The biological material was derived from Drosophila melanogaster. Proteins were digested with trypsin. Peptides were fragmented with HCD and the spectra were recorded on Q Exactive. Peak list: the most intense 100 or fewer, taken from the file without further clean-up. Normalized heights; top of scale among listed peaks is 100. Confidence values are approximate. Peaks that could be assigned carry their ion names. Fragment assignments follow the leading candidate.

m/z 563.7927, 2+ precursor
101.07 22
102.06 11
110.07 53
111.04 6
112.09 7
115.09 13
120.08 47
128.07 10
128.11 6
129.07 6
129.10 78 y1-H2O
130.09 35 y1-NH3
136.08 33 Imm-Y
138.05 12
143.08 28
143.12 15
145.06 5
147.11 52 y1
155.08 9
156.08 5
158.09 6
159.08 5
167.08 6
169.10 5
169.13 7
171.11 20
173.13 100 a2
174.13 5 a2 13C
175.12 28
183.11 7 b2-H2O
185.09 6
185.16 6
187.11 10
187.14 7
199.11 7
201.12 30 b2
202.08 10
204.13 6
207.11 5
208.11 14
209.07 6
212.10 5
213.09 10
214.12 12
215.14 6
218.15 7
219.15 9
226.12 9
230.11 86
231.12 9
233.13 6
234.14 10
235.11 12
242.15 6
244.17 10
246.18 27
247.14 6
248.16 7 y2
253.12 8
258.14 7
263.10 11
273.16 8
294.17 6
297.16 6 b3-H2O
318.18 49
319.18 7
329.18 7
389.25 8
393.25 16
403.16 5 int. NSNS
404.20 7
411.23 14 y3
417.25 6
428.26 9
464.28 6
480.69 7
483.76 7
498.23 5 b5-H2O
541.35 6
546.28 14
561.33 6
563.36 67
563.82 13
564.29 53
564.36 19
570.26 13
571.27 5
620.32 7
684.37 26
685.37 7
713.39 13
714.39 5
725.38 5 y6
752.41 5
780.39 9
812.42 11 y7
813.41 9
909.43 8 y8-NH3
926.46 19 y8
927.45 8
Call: SLNSNSIYTK [0.99]
Calculated monoisotopic mass: 1125.5666 Da | Precursor error: +3.8 ppm | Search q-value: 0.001 | Source protein: Poly [ADP-ribose] polymerase (Parp, P35875) | Residues: 491-500 | Protein's organism: Drosophila melanogaster | Measured neutral mass: 1125.571 Da